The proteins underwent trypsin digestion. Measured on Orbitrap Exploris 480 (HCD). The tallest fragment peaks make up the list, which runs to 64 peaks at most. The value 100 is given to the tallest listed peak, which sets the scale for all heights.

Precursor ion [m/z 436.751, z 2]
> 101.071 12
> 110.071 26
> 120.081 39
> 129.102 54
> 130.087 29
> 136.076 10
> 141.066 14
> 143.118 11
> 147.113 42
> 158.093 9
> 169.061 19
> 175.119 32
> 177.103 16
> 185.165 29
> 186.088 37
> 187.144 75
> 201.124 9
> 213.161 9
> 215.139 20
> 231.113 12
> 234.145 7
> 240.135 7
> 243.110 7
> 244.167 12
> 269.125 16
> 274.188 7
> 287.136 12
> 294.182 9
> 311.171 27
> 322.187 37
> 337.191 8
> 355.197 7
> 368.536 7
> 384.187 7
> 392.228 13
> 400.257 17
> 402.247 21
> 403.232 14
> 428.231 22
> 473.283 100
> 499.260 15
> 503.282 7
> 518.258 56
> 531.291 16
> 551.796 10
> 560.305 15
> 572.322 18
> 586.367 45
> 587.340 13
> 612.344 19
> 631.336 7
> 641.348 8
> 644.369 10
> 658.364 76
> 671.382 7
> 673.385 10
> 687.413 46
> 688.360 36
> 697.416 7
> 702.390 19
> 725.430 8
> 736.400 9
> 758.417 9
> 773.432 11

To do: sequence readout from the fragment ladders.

Neutral precursor mass: 871.487 Da, from m/z 436.751 at charge 2+.

y series, C-terminal residue first, counted from water plus a proton (19.018):
y1 175.119: +156.101 = R
y2 274.188: +99.069 = V
y3 402.247: +128.059 = Q
y4 473.283: +71.036 = A
y5 586.367: +113.084 = L/I
y6 687.413: +101.046 = T
Remaining mass between the last y ion and MH+: 185.08 = a gap consistent with A + N, or G + Q

b ladder, read from the N-terminal end, beginning with a proton (1.007):
b2 186.088: +185.081 = a gap consistent with A + N, or G + Q
b3 287.136: +101.048 = T

Combined: (185.081 Da)TLAQVR. These steps give only the mass of each gap. Mass does not tell L from I, so L stands for either.

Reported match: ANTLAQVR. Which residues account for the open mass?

- AN: calculated 185.080, observed 185.081
Whole peptide: calculated 871.488 Da, measured 871.487.

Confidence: very strong, 99%
Fragment assignments:
imm. Q 101.071
a2 158.093
b2-NH3 169.061
y1 175.119
b2 186.088
b3-H2O 269.125
y2 274.188
b3 287.136
y7-H2O 2+ 392.228
y3 402.247
y4 473.283
y5 586.367
y6 687.413
Probably mixed in: ANGIDVER, 2+, precursor 437.22. Ions: b3 243.110, y3 403.232, y4 518.258, y6 688.360